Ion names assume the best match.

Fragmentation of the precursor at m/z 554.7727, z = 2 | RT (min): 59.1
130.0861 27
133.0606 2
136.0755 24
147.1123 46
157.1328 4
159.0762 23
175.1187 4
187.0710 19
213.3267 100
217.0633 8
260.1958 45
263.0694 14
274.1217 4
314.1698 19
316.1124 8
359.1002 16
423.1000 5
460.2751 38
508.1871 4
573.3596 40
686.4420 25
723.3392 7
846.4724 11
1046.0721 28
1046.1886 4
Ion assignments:
130.0861,y1-NH3
147.1123,y1
260.1958,y2
263.0694,b2
274.1217,int C[+57.0215]I
314.1698,int IAE
359.1002,b3-CH4SO
423.1000,b3
460.2751,y4
573.3596,y5
686.4420,y6
846.4724,y7
Putative IDs:
* M[+15.9949]DC[+57.0215]IIAEIK [99%]
Modifications: oxidation on M1 and carbamidomethylation on C3 | Chemical formula: C46H81N11O16S2 | Intensity explained: 55% | Cleavages seen: 6 of 8 | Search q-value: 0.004 | Neutral mass: 1107.531 Da | Peptide ends: one end was not made by the enzyme | Stretches of unproven order: M1-D2, A6-E7

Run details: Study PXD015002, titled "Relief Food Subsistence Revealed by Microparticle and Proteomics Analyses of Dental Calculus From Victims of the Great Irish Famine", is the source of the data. Organism(s): Homo sapiens. Decalcified dental calculus extracted in an ancient protein clean lab, digested by modified FASP with trypsin; LC-MS/MS on Q Exactive HF coupled to ACQUITY UPLC M-Class. Sample conditions: material: dental calculus (archaeological). Digested with trypsin.